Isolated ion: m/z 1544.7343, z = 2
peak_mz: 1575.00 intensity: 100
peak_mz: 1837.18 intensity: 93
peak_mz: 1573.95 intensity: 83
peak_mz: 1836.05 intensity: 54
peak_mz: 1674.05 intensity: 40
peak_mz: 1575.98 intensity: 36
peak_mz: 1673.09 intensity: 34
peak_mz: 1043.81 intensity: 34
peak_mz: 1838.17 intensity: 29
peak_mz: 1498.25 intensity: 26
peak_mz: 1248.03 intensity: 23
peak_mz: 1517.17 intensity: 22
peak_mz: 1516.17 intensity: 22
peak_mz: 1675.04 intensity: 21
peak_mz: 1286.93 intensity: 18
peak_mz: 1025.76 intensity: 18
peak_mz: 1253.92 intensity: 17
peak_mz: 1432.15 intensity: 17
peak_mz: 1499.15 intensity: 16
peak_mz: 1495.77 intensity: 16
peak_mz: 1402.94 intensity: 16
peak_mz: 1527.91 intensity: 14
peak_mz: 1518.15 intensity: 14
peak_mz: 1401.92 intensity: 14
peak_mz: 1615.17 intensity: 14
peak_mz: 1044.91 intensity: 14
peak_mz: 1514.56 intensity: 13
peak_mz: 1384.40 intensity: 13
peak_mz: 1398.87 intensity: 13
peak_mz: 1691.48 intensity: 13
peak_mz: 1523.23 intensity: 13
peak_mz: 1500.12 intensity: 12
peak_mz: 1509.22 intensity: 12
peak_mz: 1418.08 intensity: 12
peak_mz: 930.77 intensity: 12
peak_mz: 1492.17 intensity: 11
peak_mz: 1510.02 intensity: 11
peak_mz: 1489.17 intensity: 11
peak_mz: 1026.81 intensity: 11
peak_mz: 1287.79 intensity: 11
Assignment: LLGLEDSDSLPIYVGDDTTDEDAFNVFK - 0.90
Chemical formula: C137H206N30O51; Calculated mass: 3087.4448 Da; Precursor error: +3.0 ppm; Explained intensity: 52%; Observed mass: 3087.454 Da; Stretches of unproven order: L1-S9, P11-I12, G15-D16, T18-K28
Annotation:
mz,ion
1286.93,y11
1401.92,y12
1573.95,y14
1673.09,y15
1836.05,y16
930.77,b9
1043.81,b10
1253.92,b12
1516.17,b14
1025.76,b10-H2O
1026.81,b10-H2O 13C
1044.91,b10 13C
1287.79,y11 13C
1517.17,b14 13C
1575.00,y14 13C
1674.05,y15 13C

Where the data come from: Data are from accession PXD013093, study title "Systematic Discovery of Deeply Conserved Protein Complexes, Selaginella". Species sampled: Selaginella moellendorffii. Proteolysis was carried out with trypsin. Instrument = Orbitrap Fusion Lumos. Fragment masses are of low resolution, good to about 0.5 m/z.